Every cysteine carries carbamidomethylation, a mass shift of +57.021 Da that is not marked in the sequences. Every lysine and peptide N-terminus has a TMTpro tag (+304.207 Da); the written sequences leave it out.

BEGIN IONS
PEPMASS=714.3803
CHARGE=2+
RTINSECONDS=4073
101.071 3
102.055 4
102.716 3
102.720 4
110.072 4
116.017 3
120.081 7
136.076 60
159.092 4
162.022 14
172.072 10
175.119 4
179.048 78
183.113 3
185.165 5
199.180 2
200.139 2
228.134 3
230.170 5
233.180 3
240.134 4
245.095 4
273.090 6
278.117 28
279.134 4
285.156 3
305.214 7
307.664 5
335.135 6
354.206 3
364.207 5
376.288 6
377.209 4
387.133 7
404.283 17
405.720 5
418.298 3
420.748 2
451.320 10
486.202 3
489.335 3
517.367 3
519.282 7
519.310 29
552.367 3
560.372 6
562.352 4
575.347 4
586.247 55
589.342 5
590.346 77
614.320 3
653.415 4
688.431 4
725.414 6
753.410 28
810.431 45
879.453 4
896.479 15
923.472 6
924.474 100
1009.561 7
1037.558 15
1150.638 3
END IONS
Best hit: VDAYGNLLVC
Confidence: 0.99
Runners-up: none in contention
Modifications: only the fixed ones
Molecular formula: C57[13C]7H103N13[15N]2O19S
Calculated mass: 1426.7451 Da
Precursor mass error: +0.7 ppm
Share of listed intensity explained: 70%
Taxon: Homo sapiens
Precursor neutral mass: 1426.746 Da
Cleavage: one end was not made by the enzyme
Ion assignments:
immonium Y 136.076
internal GN 172.072
y1 179.048
internal NL-CO 200.139
internal NL 228.134
y2 278.117
internal GNL 285.156
intact tag 305.214
internal YGN 335.135
a1 376.288
b1 404.283
b2 519.310
a3 562.352
b3 590.346
a4 725.414
b4 753.410
b5 810.431
a6 896.479
b6 924.474
a7 1009.561
b7 1037.558
b8 1150.638

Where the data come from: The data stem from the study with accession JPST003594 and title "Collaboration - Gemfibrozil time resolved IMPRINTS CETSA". Sample from Homo sapiens. Time-resolved IMPRINTS-CETSA (thermal shift proteomics) study of PC3 prostate cancer cells treated with 1 mM gemfibrozil, to find proteins whose thermal stability changes over time after treatment. DMSO control and four treatment times (30 min, 2 h, 6 h, 12 h) in three biological replicates were TMT16-multiplexed per heating temperature and fractionated before LC-MS. Protein cleavage by trypsin. Run on Q Exactive, fragmented with HCD.